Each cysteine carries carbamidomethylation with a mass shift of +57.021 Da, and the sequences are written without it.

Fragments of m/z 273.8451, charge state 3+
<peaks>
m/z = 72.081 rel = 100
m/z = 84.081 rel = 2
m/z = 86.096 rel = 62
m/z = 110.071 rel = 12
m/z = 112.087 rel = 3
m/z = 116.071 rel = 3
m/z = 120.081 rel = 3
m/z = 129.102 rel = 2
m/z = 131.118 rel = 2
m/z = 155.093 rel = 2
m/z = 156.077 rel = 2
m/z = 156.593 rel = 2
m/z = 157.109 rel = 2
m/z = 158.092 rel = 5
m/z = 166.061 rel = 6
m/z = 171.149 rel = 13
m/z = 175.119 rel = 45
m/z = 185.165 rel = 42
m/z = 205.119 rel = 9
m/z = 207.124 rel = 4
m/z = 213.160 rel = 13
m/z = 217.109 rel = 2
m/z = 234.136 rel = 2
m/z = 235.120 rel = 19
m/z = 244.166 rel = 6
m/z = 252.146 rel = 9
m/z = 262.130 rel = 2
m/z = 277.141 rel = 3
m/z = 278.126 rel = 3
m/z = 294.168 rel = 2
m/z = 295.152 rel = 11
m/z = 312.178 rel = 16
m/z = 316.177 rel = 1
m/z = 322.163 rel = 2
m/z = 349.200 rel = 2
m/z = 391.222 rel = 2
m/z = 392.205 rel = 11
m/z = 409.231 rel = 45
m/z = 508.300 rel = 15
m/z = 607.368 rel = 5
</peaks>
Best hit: VLVVPHR
Conf.: almost certain
PTMs: none; Elemental formula: C38H66N12O8; Mass error: +1.0 ppm; Intensity explained: 86%; Bond coverage: 5 of 6; Protein match: rRNA 2'-O-methyltransferase fibrillarin (TGME49_311430, A0A125YVR6); Organism: Toxoplasma gondii; Measured neutral mass: 818.513 Da
Identified fragments:
- immonium V, 72.08
- immonium L/I, 86.10
- y3, 409.23
- y1, 175.12
- a2, 185.17
- internal PH, 235.12
- y2, 312.18
- y4, 508.30
- b2, 213.16
- immonium H, 110.07
- y3-NH3, 392.21
- y2-NH3, 295.15
- y3^2, 205.12
- y1-NH3, 158.09
- y5, 607.37
- internal PH-CO, 207.12
- immonium R-NH3, 112.09
- y3-H2O, 391.22
- y2-H2O, 294.17
- y2^2, 156.59
- y1-H2O, 157.11

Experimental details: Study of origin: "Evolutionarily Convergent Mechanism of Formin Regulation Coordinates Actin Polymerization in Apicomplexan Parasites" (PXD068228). Species: Toxoplasma gondii ME49. The digestion used trypsin. The instrument in this experiment was Orbitrap Eclipse.